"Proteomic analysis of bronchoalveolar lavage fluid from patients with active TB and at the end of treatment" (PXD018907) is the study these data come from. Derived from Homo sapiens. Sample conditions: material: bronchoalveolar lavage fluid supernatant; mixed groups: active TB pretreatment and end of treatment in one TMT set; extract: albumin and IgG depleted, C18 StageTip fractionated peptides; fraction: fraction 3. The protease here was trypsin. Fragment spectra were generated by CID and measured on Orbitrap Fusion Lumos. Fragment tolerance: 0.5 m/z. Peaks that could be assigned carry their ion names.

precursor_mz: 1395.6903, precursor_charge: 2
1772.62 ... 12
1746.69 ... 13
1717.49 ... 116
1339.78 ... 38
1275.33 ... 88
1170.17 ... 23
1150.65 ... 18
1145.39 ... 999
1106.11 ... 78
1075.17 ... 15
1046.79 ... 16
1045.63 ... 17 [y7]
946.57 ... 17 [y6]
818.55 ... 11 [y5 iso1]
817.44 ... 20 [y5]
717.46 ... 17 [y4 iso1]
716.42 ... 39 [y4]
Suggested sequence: [+42.0106]-AEPLQPDPGAAEDAAAQAVETPGWK[+229.1629], probability 0.60
Measured neutral mass: 2789.366 Da